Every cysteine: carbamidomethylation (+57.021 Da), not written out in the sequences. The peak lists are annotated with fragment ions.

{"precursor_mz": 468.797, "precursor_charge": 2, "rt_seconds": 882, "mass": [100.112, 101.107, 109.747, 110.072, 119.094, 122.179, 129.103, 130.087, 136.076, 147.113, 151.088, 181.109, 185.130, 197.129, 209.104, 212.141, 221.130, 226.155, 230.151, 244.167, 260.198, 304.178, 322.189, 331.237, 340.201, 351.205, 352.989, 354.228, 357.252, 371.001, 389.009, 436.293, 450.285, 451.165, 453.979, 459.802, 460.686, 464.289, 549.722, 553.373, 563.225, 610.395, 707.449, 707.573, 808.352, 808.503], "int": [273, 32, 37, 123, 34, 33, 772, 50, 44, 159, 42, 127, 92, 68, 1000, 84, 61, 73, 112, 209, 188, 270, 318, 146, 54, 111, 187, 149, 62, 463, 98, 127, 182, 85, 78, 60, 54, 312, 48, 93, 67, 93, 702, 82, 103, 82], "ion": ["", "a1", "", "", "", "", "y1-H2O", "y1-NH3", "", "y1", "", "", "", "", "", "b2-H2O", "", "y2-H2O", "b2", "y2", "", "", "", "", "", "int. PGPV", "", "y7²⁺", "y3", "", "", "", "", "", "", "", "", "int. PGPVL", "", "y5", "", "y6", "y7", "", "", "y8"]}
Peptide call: KTPGPVLPK
Conf.: very high
Modified residues: none; From protein: Double-stranded RNA-specific editase 1 (ADARB1, P78563); Protein positions: 72-80; Species: Homo sapiens; Precursor neutral mass: 935.579 Da; Residues whose order the peaks leave open: P5-V6

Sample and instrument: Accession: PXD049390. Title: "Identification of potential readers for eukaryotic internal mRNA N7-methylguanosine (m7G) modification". The origin of the sample is Homo sapiens. Sample details: strain: HepG2; material: cell lysate; extract: biotinylated RNA probe streptavidin pull-down; fraction: gel band 04. Peptides were generated by digestion with trypsin. The data come from Orbitrap Fusion Lumos.